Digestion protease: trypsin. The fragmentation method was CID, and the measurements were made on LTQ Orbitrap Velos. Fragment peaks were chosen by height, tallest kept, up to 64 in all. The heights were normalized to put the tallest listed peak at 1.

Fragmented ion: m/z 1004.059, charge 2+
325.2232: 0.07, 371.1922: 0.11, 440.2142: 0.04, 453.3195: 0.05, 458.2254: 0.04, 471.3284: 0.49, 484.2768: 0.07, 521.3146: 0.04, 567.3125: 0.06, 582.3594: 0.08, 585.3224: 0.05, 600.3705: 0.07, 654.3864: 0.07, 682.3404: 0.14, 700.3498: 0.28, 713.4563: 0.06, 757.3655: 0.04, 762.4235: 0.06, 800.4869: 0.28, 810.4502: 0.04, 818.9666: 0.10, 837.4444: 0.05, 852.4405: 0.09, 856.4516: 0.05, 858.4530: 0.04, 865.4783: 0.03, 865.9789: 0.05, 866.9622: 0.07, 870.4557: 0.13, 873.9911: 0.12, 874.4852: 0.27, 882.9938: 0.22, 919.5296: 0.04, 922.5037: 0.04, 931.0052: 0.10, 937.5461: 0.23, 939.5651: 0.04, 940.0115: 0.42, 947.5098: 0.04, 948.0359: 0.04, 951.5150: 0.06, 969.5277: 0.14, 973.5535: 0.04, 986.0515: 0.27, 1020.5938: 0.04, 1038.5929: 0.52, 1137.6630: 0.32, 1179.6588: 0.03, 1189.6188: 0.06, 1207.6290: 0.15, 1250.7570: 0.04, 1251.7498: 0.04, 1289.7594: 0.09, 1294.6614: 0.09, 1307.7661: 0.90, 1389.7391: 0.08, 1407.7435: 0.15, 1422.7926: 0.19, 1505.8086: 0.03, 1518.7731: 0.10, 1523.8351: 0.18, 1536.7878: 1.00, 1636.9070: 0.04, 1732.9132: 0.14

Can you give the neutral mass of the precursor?
Taking the proton mass 1.00728 off the m/z and then multiplying by 2 gives 2006.103 Da.

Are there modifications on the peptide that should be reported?
No reportable modification.

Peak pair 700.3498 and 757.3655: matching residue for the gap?
The two peaks differ by 57.0157; this matches glycine (G), residue mass 57.0215.

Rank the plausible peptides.
LEQLTDGLVTHSLEPVKK (0.99)

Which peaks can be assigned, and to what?
471.3284 = y4, 600.3705 = y5, 713.4563 = y6, 800.4869 = y7, 937.5461 = y8, 1038.5929 = y9, 1137.6630 = y10, 1307.7661 = y12, 654.3864 = y12^2+, 1422.7926 = y13, 1523.8351 = y14, 762.4235 = y14^2+, 818.9666 = y15^2+, 882.9938 = y16^2+, 947.5098 = y17^2+, 371.1922 = b3, 484.2768 = b4, 585.3224 = b5, 700.3498 = b6, 757.3655 = b7, 870.4557 = b8, 969.5277 = b9, 1207.6290 = b11, 1294.6614 = b12, 1407.7435 = b13, 1536.7878 = b14, 1732.9132 = b16, 866.9622 = b16^2+, 931.0052 = b17^2+, 453.3195 = y4-18, 582.3594 = y5-18, 919.5296 = y8-18, 1289.7594 = y12-18, 810.4502 = y15-17^2+, 873.9911 = y16-18^2+, 874.4852 = y16-17^2+, 567.3125 = b5-18, 682.3404 = b6-18, 852.4405 = b8-18, 951.5150 = b9-18, 1189.6188 = b11-18, 1389.7391 = b13-18, 1518.7731 = b14-18, 858.4530 = b16-17^2+, 325.2232 = int(PVK), 458.2254 = int(QLTD)

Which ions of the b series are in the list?
b3, b4, b5, b6, b7, b8, b9, b11, b12, b13, b14, b16 and b17.

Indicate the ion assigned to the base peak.
m/z 1536.7878: b14, the first 14 residues (LEQLTDGLVTHSLE), charge 1+.

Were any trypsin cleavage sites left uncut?
1, located after K17.